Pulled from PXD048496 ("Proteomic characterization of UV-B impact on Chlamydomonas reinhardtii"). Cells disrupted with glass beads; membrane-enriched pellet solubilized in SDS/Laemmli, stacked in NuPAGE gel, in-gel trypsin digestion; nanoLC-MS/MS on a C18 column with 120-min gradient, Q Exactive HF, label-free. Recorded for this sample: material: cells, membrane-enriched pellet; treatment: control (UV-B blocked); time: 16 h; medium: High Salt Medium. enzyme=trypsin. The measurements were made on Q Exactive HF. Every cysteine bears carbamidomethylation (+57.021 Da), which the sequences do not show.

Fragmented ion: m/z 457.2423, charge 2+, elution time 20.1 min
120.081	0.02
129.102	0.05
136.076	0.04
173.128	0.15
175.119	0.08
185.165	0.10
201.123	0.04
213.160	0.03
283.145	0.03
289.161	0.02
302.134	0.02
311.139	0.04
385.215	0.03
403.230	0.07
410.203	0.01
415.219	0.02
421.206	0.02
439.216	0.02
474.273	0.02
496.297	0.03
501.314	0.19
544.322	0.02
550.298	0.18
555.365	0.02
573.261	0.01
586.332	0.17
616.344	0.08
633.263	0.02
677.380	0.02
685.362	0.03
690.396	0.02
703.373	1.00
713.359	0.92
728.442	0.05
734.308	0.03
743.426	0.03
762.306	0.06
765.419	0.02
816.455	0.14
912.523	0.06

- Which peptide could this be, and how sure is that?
  * TVYFVER (prob. 0.98)

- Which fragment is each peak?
  175.119 (y1); 403.230 (y3); 550.298 (y4); 713.359 (y5); 201.123 (b2); 385.215 (y3-H2O); 173.128 (a2); 120.081 (F immonium); 136.076 (Y immonium)

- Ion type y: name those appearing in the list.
  y1, y3, y4 and y5.

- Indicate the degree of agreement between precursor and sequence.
  The calculated value is m/z 457.2425, and the resulting error is -0.5 ppm.